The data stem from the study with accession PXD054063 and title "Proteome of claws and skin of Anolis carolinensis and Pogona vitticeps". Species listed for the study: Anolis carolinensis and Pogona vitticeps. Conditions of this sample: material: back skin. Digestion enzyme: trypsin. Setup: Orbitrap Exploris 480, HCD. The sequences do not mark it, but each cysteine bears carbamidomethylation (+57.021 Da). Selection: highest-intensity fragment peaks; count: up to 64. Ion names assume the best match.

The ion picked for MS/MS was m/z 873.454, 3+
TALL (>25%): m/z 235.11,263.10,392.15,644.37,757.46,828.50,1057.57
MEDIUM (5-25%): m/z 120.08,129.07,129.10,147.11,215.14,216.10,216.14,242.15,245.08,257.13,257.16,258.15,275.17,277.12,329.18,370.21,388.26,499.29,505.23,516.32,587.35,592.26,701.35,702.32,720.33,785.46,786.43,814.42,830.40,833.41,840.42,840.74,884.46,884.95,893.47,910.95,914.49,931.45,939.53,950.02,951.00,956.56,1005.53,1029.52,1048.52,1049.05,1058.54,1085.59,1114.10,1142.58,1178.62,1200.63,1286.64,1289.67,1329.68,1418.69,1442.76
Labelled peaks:
120.08: F immonium
129.07: int(GA)
129.10: y1-H2O
147.11: y1
216.10: int(SQ)
216.14: int(SK)
235.11: a2
242.15: int(QL)
245.08: int(ED)
257.13: int(GAQ)
257.16: y2-H2O
258.15: y2-NH3
263.10: b2
275.17: y2
277.12: int(FE)
329.18: int(ISQ)
370.21: int(QLQ)
388.26: y3
392.15: b3
499.29: y4-NH3
505.23: b4
516.32: y4
587.35: y5
592.26: b5
644.37: y6
701.35: b12-NH3(2+)
720.33: b6
757.46: y7
828.50: y8
833.41: b7
884.46: y16-H2O(2+)
884.95: y16-NH3(2+)
893.47: y16(2+)
931.45: b16(2+)
939.53: y9-NH3
950.02: y17(2+)
956.56: y9
1005.53: y18-NH3(2+)
1049.05: y19-NH3(2+)
1057.57: y19(2+)
1085.59: y10
1114.10: y20(2+)
1178.62: y21(2+)
1200.63: y11
1289.67: b11
1329.68: y12
1442.76: y13
Possible identities:
#1 DFEISQLQSKIEDEQALGAQLQK [confident, 99%]
Elemental formula: C113H184N30O41
Observed mass: 2617.340 Da